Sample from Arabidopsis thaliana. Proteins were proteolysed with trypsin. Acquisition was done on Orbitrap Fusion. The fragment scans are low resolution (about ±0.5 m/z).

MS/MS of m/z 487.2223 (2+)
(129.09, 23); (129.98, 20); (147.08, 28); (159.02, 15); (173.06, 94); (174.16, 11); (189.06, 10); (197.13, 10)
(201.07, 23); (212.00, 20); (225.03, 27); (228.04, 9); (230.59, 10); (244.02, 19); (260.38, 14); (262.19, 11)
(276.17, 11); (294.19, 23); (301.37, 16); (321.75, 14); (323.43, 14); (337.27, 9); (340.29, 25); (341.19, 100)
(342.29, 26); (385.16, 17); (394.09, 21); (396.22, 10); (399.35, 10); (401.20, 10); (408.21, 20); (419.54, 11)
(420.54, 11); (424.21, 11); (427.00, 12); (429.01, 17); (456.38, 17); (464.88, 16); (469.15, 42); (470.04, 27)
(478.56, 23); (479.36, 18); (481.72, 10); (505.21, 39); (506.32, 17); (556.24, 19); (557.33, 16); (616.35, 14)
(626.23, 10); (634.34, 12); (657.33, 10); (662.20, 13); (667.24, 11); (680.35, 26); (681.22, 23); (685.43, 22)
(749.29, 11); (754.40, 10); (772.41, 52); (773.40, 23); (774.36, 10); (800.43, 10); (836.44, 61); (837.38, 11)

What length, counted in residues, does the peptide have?
Peptide length = 8 residues.

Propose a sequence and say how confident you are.
1. HSDEPNFK [confident]

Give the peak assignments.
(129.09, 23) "y(1)-H2O"; (129.98, 20) "none"; (147.08, 28) "y(1)"; (159.02, 15) "none"; (173.06, 94) "none"; (174.16, 11) "none"; (189.06, 10) "none"; (197.13, 10) "a(2)"
(201.07, 23) "none"; (212.00, 20) "none"; (225.03, 27) "b(2)"; (228.04, 9) "none"; (230.59, 10) "none"; (244.02, 19) "none"; (260.38, 14) "none"; (262.19, 11) "none"
(276.17, 11) "y(2)-H2O"; (294.19, 23) "y(2)"; (301.37, 16) "none"; (321.75, 14) "none"; (323.43, 14) "none"; (337.27, 9) "none"; (340.29, 25) "b(3)"; (341.19, 100) "none"
(342.29, 26) "none"; (385.16, 17) "none"; (394.09, 21) "none"; (396.22, 10) "none"; (399.35, 10) "none"; (401.20, 10) "none"; (408.21, 20) "y(3)"; (419.54, 11) "none"
(420.54, 11) "none"; (424.21, 11) "none"; (427.00, 12) "none"; (429.01, 17) "none"; (456.38, 17) "none"; (464.88, 16) "none"; (469.15, 42) "b(4)"; (470.04, 27) "none"
(478.56, 23) "none"; (479.36, 18) "none"; (481.72, 10) "none"; (505.21, 39) "y(4)"; (506.32, 17) "y(4) M+1"; (556.24, 19) "none"; (557.33, 16) "none"; (616.35, 14) "none"
(626.23, 10) "none"; (634.34, 12) "y(5)"; (657.33, 10) "none"; (662.20, 13) "b(6)-H2O"; (667.24, 11) "none"; (680.35, 26) "b(6)"; (681.22, 23) "none"; (685.43, 22) "none"
(749.29, 11) "y(6)"; (754.40, 10) "none"; (772.41, 52) "none"; (773.40, 23) "none"; (774.36, 10) "none"; (800.43, 10) "none"; (836.44, 61) "y(7)"; (837.38, 11) "y(7) M+1"

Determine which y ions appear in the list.
y1, y2, y3, y4, y5, y6 and y7.

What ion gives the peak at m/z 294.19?
m/z 294.19 represents y(2), namely the last 2 residues (FK), charge 1+.

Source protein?
Uncharacterized protein T5M16.14 (T5M16.14, Q9CAQ1), residues 434 to 441; number of other genes with the same peptide: 3.

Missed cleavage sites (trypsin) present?
None.